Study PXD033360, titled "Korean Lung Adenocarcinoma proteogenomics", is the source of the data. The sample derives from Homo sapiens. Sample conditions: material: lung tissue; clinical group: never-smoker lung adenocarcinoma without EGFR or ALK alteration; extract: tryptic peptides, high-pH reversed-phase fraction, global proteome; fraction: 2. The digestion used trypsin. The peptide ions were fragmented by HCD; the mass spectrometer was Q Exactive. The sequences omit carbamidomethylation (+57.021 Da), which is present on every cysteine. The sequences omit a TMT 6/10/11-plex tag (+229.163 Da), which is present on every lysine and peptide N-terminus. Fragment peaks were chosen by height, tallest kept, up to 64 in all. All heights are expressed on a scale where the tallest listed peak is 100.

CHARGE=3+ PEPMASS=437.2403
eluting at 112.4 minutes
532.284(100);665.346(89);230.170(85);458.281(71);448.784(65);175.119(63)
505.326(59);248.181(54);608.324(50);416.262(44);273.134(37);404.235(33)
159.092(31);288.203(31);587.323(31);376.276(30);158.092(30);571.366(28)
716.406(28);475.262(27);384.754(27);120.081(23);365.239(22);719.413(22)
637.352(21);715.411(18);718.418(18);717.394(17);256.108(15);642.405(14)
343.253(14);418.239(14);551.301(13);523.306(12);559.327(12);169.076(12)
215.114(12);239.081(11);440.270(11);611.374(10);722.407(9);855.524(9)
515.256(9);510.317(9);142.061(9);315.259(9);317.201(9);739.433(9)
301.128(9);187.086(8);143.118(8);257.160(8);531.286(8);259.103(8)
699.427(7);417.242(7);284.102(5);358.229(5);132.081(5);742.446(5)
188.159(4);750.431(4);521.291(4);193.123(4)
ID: SSFGGLGGGSVR [99%]
Modifications: only the fixed ones; Formula: C53[13C]4H93N16[15N]O18; Monoisotopic mass: 1308.6989 Da; Error: +0.1 ppm; Explained intensity: 40%; Cleavages seen: 9 of 11; Neutral mass: 1308.699 Da; Residues whose order the peaks leave open: G9-V11
Ions assigned:
120.081 → F immonium
158.092 → y1-NH3
175.119 → y1
230.170 → cleaved tag
257.160 → y2-NH3
259.103 → int GGGS
317.201 → b1
404.235 → b2
418.239 → y4
475.262 → y5
515.256 → y6-NH3
523.306 → a3
532.284 → y6
551.301 → b3
608.324 → b4
637.352 → a5
665.346 → b5